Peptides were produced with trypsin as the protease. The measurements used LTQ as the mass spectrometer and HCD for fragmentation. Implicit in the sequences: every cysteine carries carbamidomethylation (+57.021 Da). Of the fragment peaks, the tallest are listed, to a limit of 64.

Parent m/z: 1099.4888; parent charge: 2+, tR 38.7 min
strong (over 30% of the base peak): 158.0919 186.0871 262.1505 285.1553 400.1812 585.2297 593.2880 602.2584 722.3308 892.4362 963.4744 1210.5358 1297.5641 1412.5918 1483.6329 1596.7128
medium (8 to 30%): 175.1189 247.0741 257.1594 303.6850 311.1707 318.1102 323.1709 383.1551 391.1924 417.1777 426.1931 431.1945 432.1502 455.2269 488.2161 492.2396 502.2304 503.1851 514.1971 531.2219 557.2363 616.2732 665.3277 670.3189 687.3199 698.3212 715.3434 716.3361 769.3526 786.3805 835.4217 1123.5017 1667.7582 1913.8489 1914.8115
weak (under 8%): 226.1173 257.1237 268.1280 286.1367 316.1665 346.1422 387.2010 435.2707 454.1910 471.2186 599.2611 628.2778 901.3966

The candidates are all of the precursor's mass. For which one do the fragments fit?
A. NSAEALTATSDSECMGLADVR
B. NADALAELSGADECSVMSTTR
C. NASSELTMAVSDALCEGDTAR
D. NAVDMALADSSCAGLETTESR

D
For the b and y ions, the match counts are 2 for A, 2 for B, 3 for C and 23 for D.

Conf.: confident
Fragment annotation:
| m/z | ion |
|---|---|
| 158.0919 | a2 |
| 175.1189 | y1 |
| 186.0871 | b2 |
| 247.0741 | internal DM |
| 257.1594 | a3 |
| 262.1505 | y2 |
| 268.1280 | b3-NH3 |
| 285.1553 | b3 |
| 286.1367 | internal AVD |
| 316.1665 | internal MAL |
| 318.1102 | internal DMA |
| 346.1422 | internal VDM |
| 383.1551 | b4-NH3 |
| 391.1924 | y3 |
| 400.1812 | b4 |
| 417.1777 | internal AVDM |
| 431.1945 | internal DMAL |
| 492.2396 | y4 |
| 514.1971 | b5-NH3 |
| 531.2219 | b5 |
| 585.2297 | b6-NH3 |
| 593.2880 | y5 |
| 602.2584 | b6 |
| 698.3212 | b7-NH3 |
| 715.3434 | b7 |
| 722.3308 | y6 |
| 769.3526 | b8-NH3 |
| 786.3805 | b8 |
| 835.4217 | y7 |
| 892.4362 | y8 |
| 963.4744 | y9 |
| 1123.5017 | y10 |
| 1210.5358 | y11 |
| 1297.5641 | y12 |
| 1412.5918 | y13 |
| 1483.6329 | y14 |
| 1596.7128 | y15 |
| 1667.7582 | y16 |